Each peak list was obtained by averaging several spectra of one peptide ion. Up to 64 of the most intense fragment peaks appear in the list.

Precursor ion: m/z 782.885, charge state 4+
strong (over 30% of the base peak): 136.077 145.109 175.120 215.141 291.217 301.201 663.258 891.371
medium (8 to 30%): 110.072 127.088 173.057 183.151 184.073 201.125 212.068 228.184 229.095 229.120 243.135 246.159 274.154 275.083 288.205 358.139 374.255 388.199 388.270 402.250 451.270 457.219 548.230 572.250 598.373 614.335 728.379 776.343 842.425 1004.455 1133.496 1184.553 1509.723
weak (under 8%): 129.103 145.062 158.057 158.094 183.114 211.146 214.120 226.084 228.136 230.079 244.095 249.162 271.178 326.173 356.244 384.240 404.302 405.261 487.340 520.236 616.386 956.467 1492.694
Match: (itraq4)-ENC(cam)DLDIELTK(itraq4)PIDNNNNNYYIR, 0.99
Chemical formula: C128[13C]6H210N36[15N]2O46S; Intensity explained: 71%; Backbone bonds with an ion: 17 of 22
Assigned peaks: 136.08 (imm(Y)) | 145.11 (whole tag) | 158.09 (y1-NH3) | 175.12 (y1) | 183.15 (internal PI-CO) | 201.13 (internal DL-CO) | 211.15 (internal PI) | 215.14 (internal LT) | 229.10 (internal NN) | 229.12 (internal DL) | 230.08 (internal DN) | 243.14 (internal IE) | 246.16 (a1) | 271.18 (y2-NH3) | 274.15 (b1) | 275.08 (internal NC(cam)) | 288.21 (y2) | 326.17 (internal PID) | 356.24 (internal TK(itraq4)-H2O) | 374.26 (internal TK(itraq4)) | 388.20 (b2) | 451.27 (y3) | 487.34 (internal LTK(itraq4)) | 520.24 (a3) | 548.23 (b3) | 598.37 (internal K(itraq4)PID) | 614.34 (y4) | 616.39 (internal ELTK(itraq4)) | 663.26 (b4) | 728.38 (y5) | 776.34 (b5) | 842.43 (y6) | 891.37 (b6) | 956.47 (y7) | 1004.46 (b7) | 1133.50 (b8) | 1184.55 (y9) | 1492.69 (y12-NH3) | 1509.72 (y12)

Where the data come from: The sample was prepared from Plasmodium falciparum. Which fragmentation method? HCD.